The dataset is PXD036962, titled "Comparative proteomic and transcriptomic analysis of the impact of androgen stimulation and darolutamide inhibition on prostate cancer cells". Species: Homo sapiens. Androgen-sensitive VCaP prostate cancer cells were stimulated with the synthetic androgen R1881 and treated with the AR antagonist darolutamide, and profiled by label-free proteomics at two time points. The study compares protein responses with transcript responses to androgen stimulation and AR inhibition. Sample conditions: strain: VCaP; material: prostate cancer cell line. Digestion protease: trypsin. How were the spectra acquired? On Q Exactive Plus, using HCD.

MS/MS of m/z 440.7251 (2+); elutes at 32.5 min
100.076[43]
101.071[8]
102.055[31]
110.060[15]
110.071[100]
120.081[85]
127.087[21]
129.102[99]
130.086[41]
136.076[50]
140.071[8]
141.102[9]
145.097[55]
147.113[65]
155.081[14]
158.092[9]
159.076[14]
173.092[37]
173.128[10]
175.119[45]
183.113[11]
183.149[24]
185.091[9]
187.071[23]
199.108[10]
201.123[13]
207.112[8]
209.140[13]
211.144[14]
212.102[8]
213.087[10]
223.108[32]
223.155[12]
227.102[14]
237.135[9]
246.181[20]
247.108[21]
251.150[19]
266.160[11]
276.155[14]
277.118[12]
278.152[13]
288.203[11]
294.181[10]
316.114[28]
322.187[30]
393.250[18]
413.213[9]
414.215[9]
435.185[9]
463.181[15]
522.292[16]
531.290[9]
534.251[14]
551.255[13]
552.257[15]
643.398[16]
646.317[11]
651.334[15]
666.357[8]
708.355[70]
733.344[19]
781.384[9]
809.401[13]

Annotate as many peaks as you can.
m/z 102.06: immonium E
m/z 120.08: immonium F
m/z 129.10: y1-H2O
m/z 130.09: y1-NH3
m/z 145.10: a2
m/z 147.11: y1
m/z 155.08: b2-H2O
m/z 173.09: b2
m/z 212.10: b3-H2O
m/z 246.18: y2
m/z 316.11: internal GEE
m/z 393.25: y3
m/z 463.18: internal GEEF
m/z 522.29: y4
m/z 651.33: y5
m/z 708.36: y6
m/z 809.40: y7

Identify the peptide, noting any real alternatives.
ATGEEFVK (firm, 99%)

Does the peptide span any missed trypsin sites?
No, none.

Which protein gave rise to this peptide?
Epithelial splicing regulatory protein 2 (ESRP2, Q9H6T0), residues 332 to 339.